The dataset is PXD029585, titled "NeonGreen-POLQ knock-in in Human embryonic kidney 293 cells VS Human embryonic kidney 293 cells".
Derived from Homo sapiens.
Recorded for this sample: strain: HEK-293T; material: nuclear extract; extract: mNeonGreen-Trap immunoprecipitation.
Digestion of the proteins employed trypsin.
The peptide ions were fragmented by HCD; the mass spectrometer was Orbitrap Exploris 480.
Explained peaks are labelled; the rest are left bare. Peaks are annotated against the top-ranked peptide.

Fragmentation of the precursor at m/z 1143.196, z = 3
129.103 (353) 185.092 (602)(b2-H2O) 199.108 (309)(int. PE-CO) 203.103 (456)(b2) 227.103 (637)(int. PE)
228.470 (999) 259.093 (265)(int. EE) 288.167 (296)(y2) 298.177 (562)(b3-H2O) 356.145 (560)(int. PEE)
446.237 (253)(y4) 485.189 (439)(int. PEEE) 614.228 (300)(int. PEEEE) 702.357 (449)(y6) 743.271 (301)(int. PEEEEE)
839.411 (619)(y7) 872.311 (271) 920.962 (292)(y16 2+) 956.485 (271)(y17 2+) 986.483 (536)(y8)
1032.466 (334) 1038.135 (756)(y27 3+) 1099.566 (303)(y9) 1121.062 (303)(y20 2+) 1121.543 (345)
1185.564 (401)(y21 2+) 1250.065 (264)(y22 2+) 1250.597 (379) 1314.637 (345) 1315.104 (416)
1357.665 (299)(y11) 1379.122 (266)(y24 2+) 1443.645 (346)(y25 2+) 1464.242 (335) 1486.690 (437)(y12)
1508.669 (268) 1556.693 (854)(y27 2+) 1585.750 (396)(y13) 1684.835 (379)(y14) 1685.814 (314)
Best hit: TTIPEEEEEEEEAAGVVVEEELFHQQGTP(ox)R
Confidence: fair, 75%
Competing matches: nothing close
Neutral mass: 3426.566 Da